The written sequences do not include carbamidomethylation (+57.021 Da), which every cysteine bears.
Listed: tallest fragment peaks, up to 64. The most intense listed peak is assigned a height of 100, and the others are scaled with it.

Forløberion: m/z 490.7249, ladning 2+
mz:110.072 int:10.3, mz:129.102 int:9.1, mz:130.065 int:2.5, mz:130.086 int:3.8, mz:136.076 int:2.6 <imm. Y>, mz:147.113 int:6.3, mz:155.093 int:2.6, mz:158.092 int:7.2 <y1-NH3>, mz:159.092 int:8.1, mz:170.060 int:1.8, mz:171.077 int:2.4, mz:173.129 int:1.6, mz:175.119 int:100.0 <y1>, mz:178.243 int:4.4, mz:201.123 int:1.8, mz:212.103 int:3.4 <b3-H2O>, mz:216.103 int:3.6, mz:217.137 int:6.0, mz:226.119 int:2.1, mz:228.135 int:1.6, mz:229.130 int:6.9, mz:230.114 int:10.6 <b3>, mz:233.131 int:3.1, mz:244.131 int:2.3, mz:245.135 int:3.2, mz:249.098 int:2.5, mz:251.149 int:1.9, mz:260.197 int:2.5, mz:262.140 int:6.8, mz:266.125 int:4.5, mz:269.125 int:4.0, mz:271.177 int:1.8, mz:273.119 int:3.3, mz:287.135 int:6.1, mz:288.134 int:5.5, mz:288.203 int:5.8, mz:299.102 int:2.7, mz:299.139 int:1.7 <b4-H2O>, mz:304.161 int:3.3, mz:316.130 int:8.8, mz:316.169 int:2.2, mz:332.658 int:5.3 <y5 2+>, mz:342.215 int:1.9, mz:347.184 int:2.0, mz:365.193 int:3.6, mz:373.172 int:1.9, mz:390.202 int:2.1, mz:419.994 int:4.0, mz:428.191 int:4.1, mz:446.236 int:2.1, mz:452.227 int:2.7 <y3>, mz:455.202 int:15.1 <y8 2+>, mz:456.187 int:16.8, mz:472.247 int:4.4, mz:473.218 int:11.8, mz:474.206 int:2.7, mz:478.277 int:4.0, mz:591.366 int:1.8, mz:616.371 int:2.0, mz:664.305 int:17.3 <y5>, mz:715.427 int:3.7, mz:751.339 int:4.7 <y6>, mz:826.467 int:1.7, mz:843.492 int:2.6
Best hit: AGTSPDNYR (prob. 95%)
Modified residues: none; Theoretical neutral mass: 979.4359 Da; Precursor mass error: -0.7 ppm; Specificity: one end was not made by the enzyme

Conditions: The sample is from Moorella thermoacetica ATCC 39073. Sample details: strain: ATCC 39073. Enzymatic digestion was performed using trypsin. These are HCD spectra acquired on Orbitrap Fusion Lumos.